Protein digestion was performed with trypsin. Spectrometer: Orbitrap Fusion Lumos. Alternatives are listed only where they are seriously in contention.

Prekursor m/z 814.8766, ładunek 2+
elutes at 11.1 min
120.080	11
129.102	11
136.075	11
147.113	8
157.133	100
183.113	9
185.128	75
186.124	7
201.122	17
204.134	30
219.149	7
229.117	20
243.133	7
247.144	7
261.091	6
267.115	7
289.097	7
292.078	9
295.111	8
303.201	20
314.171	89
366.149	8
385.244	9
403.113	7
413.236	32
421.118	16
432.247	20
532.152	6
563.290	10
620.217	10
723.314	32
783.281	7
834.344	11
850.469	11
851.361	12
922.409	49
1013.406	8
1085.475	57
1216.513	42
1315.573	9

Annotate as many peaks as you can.
y1 +K = 147.113 | y2 +G = 204.134 | y3 +V = 303.201 | y4 +E = 432.247 | y5 +M = 563.290 | y6 +C(cam) = 723.314 | y8 +AQ = 922.409 | y9 +Y = 1085.475 | y10 +M = 1216.513 | y11 +V = 1315.573 | b2 +AI = 185.128 | b3 +E = 314.171 | b4 +V = 413.236 | y1-H2O = 129.102 | y2-H2O = 186.124 | y7-NH3 = 834.344 | a2 = 157.133 | a4 = 385.244 | internal EV-CO = 201.122 | internal EV = 229.117 | internal IE = 243.133 | internal ME = 261.091 | internal MY-CO = 267.115 | internal QC(cam) = 289.097 | internal C(cam)M = 292.078 | internal MY = 295.111 | internal MYA = 366.149 | internal C(cam)ME-H2O = 403.113 | internal C(cam)ME = 421.118 | imm. Y = 136.075

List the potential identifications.
AIEVMYAQC(cam)MEVGK
Reliability: 99%

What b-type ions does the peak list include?
b2, b3 and b4.

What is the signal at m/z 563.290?
m/z 563.290 is y5: the last 5 residues (MEVGK), charge 1+.

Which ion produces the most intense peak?
What appears at m/z 157.133 is a2, namely the first 2 residues (AI), charge 1+, minus CO.